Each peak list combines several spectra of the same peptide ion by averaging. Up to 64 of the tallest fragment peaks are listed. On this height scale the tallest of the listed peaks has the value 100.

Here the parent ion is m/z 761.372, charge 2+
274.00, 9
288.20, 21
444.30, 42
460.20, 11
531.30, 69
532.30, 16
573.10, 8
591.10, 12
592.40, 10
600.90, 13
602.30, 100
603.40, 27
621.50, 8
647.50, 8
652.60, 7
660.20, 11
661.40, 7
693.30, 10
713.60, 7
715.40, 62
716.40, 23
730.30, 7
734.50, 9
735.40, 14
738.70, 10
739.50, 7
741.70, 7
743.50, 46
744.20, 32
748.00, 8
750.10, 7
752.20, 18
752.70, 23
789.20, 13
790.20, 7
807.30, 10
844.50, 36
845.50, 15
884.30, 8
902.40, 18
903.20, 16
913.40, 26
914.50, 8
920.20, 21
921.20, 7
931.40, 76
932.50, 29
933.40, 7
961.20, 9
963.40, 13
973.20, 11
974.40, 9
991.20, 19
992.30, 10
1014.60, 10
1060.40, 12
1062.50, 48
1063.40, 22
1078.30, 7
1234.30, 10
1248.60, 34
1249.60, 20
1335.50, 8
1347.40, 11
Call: WSGEMSEIASGVLR (high, 99%)
Molecular formula: C65H104N18O22S; Calculated mass: 1520.7293 Da; Explained intensity: 68%; Taxon: Escherichia coli; Residues the ladder does not order: G3-E4, G11-V12, L13-R14
Peak annotations: 288.20: y(2); 444.30: y(4); 531.30: y(5); 602.30: y(6); 715.40: y(7); 844.50: y(8); 931.40: y(9); 1062.50: y(10); 1248.60: y(12); 1335.50: y(13); 274.00: b(2); 460.20: b(4); 591.10: b(5); 807.30: b(7); 920.20: b(8); 1078.30: b(10); 573.10: b(5)-H2O; 660.20: b(6)-H2O; 789.20: b(7)-H2O; 902.40: b(8)-H2O; 1060.40: b(10)-H2O; 963.40: a(9); 752.20: precursor-H2O^2; 532.30: y(5) iso1; 603.40: y(6) iso1; 716.40: y(7) iso1; 790.20: b(7)-H2O iso1; 845.50: y(8) iso1; 921.20: b(8) iso1; 932.50: y(9) iso1; 1063.40: y(10) iso1; 1249.60: y(12) iso1

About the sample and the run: Species of origin: Escherichia coli. For these spectra the fragmentation method was CID. Low-resolution MS/MS; allow 0.5 m/z on fragment masses.